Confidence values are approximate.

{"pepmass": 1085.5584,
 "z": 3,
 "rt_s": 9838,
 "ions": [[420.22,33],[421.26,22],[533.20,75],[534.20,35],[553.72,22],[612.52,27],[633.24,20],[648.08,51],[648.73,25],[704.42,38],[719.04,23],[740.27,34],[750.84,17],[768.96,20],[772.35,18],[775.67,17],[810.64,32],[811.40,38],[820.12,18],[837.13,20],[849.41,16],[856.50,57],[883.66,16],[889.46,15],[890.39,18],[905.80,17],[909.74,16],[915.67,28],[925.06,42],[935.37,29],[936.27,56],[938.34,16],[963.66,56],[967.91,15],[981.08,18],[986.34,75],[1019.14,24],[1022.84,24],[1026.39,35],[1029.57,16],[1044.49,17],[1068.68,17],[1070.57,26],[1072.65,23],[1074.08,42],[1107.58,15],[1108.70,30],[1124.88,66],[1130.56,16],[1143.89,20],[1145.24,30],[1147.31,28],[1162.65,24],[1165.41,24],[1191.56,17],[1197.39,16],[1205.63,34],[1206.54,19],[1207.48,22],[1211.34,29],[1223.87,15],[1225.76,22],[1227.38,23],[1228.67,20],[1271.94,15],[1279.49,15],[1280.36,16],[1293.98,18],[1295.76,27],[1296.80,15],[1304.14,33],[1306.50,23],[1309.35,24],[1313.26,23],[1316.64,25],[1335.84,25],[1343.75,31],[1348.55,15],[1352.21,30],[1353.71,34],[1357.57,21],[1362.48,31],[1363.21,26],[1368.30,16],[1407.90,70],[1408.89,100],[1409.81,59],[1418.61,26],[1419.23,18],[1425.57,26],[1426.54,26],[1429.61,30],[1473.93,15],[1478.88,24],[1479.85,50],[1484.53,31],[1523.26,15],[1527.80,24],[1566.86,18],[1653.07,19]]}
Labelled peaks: 420.22 y3+ +MNR | 533.20 y4+ +I | 963.66 y8+ | 1205.63 y10+ +NQ | 1425.57 y12+ +GY | 981.08 y17++ | 1343.75 y25++ | 810.64 b6+ | 1124.88 b9+ +NSI | 1223.87 b10+ +V | 1407.90 b12+ +AI | 1478.88 b13+ +A | 1211.34 b21++ | 1418.61 b25++ | 915.67 b16++ or y16-H2O++ | 534.20 y4+ iso1 | 1206.54 y10+ iso1 | 1426.54 y12+ iso1
Candidate peptides: {"(+229.16)-ELPAGINSIVAIASYTGYNQEDSVIMNR": 0.99}
Mods: a TMT 6/10/11-plex tag on the N-terminus
Calculated mass: 3253.6492 Da
Precursor error: +1.3 ppm
Share of listed intensity explained: 23%
Cleavages seen: 13 of 27
Source protein: DNA-directed RNA polymerase II subunit RPB2 (POLR2B, P30876)
Precursor neutral mass: 3253.653 Da
Order not shown by the fragments: E1-P3, A4-I6, N7-I9, S14-T16, G17-Y18, N19-Q20, D22-V24, M26-R28

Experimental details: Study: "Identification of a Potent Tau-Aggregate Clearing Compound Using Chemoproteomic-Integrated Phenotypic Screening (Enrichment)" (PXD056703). The material is from Homo sapiens. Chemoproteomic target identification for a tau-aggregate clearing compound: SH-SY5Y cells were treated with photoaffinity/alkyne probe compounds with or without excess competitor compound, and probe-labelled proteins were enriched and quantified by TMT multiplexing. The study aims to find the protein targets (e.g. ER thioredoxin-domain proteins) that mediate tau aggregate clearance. Conditions of this sample: strain: SH-SY5Y; material: cell lysate; extract: streptavidin enrichment of probe-labelled proteins. The proteins had been digested by trypsin. Fragment spectra were generated by CID and measured on Orbitrap Fusion Lumos. Fragments were measured at unit resolution, so match them within 0.5 m/z.